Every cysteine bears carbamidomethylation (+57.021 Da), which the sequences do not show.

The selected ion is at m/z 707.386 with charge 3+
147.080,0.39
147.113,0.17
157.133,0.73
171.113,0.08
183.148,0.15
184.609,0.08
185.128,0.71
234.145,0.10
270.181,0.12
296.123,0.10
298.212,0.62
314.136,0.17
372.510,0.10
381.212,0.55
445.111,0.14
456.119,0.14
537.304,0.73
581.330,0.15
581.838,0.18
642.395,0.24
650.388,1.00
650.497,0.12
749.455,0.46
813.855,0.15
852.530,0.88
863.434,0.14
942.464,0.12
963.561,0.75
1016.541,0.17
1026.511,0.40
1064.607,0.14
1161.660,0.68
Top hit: AIIFQGNTNPTDVVLGVFSK
Assignment confidence: 99%
PTMs: none
Elemental formula: C97H154N24O29
Intensity explained: 64%
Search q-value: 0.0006
Taxon: Mus musculus
Order taken from the database: A1-I2, F4-N9, T11-V13, G16-V17
Explained peaks:
147.113,y(1)
234.145,y(2)
381.212,y(3)
537.304,y(5)
650.388,y(6)
749.455,y(7)
1064.607,y(10)
1161.660,y(11)
581.330,y(11) 2+
185.128,b(2)
298.212,b(3)
1016.541,y(19)-NH3 2+
942.464,b(9)-NH3
157.133,a(2)
171.113,int LG
270.181,int VLG
296.123,int PTD-H2O
314.136,int PTD

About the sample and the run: Source species: Mus musculus. Conditions of this sample: strain: LLCsr; tumor type: lung cancer; extract: membrane-enriched fraction. Enzyme used for proteolysis: trypsin. Run on Q Exactive, fragmented with HCD.